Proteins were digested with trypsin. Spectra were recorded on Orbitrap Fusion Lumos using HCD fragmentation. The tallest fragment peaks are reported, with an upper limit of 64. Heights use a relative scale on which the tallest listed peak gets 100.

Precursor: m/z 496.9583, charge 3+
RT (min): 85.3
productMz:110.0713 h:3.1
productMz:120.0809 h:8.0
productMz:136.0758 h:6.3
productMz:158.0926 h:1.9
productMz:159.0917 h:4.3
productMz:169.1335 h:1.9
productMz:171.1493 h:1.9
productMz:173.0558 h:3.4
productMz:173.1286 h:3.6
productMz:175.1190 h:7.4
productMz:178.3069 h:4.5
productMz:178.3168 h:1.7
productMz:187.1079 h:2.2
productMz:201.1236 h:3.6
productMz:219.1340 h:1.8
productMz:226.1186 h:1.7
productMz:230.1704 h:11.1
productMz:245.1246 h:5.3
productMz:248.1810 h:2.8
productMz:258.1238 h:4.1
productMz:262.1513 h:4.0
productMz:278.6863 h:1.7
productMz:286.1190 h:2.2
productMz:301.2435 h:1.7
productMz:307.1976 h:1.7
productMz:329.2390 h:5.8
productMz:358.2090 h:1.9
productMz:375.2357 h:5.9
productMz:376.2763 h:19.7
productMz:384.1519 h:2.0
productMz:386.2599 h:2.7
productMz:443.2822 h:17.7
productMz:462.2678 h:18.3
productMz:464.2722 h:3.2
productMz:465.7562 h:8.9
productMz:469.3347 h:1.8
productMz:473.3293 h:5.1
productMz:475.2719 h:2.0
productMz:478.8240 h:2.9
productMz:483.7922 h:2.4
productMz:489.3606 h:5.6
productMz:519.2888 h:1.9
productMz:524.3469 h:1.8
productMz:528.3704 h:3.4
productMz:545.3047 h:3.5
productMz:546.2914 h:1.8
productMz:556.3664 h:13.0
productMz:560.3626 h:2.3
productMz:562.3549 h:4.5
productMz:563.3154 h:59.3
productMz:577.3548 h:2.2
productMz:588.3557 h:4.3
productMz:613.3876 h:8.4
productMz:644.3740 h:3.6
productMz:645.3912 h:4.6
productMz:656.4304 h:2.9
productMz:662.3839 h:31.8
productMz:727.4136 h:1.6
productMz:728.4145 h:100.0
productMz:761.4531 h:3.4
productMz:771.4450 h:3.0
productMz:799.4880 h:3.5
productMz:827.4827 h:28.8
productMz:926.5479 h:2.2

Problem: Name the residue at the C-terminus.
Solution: Arginine, R.

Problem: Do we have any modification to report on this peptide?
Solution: Yes, it bears a TMT 6/10/11-plex tag on the N-terminus.

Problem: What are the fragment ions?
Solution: b6 728.41; y5 563.32; y6 662.38; b7 827.48; y4 462.27; b3 443.28; b4 556.37; whole tag 230.17; b5 613.39; y1 175.12; y3 375.24; b1 329.24; y2-NH3 245.12; y2 262.15; int. VT 201.12; int. VT-CO 173.13; y6-H2O 644.37; y5-H2O 545.30; a7 799.49; int. GD 173.06; a4 528.37; y7 761.45; b2 386.26; b8 926.55; y1-NH3 158.09; y3-NH3 358.21; y5-NH3 546.29; a1 301.24

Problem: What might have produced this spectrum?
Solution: [+229.1629]-VGGLGDVVTSLSR
How sure: 0.99
Other candidates: none close

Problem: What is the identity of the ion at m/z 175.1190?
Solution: Peak m/z 175.1190 -> y1: the last residue (R), charge 1+.

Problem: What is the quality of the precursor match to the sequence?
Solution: That is an error of +1.4 ppm, since the calculated m/z is 496.9576.

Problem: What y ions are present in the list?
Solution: y1, y2, y3, y4, y5, y6 and y7.

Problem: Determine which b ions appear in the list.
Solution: b1, b2, b3, b4, b5, b6, b7 and b8.